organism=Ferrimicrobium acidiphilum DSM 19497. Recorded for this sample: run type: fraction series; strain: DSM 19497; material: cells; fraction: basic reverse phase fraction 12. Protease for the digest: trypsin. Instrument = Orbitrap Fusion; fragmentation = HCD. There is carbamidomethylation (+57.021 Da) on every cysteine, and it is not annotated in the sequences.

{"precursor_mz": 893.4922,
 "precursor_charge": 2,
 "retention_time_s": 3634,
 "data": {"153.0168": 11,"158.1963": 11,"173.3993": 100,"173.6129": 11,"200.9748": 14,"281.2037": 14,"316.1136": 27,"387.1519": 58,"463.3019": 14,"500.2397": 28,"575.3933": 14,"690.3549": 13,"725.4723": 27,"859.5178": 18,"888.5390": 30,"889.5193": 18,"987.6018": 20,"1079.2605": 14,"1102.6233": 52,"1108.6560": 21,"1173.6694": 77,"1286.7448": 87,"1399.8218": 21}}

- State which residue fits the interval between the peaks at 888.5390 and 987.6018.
  The spacing comes out at 99.0628. That corresponds to valine (V), residue mass 99.0684.

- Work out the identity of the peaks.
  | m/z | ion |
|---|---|
| 725.4723 | y6 |
| 888.5390 | y7 |
| 987.6018 | y8 |
| 1102.6233 | y9 |
| 1173.6694 | y10 |
| 1286.7448 | y11 |
| 1399.8218 | y12 |
| 316.1136 | b3 |
| 387.1519 | b4 |
| 500.2397 | b5 |

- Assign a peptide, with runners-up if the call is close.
  DAEAILADVYNPLILR
ID confidence: high

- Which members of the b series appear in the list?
  b3, b4 and b5.

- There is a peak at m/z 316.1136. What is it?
  You are looking at b3 at m/z 316.1136, which corresponds to the first 3 residues (DAE), charge 1+.